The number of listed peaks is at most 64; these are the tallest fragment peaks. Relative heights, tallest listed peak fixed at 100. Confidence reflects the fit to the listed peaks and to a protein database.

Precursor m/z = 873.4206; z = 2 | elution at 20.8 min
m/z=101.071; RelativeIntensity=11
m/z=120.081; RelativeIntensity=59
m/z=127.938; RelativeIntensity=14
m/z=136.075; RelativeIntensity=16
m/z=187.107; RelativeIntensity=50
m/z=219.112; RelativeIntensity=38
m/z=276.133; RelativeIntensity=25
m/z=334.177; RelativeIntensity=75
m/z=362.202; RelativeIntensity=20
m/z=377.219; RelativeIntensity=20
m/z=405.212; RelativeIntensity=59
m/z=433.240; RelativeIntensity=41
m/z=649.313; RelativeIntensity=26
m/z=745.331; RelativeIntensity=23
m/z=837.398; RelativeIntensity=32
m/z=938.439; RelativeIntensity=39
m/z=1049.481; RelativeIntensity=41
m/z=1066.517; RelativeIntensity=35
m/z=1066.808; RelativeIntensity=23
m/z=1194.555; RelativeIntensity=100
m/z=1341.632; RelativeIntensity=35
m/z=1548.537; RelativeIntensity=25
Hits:
#1 SVFAFGAQTSTTDAGASK (near certain)
Mods: none
Chemical formula: C75H116N20O28
Mass error: -0.1 ppm
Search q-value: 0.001
Organism: Xenopus laevis
Order taken from the database: S1-V2, G6-Q8, S10-T11, T12-D13, G15-K18
Interpreted peaks: 101.071 Imm-Q, 120.081 Imm-F, 187.107 b2, 219.112 int FA, 276.133 int AFG, 334.177 b3, 362.202 y4, 377.219 a4, 405.212 b4, 433.240 y5, 649.313 y7, 837.398 y9, 938.439 y10, 1049.481 y11-NH3, 1194.555 y13, 1341.632 y14

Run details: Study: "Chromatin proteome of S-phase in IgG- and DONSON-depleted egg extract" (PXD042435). The material is from Xenopus laevis. The protease here was trypsin. Mass spectrometer: Orbitrap Fusion Lumos.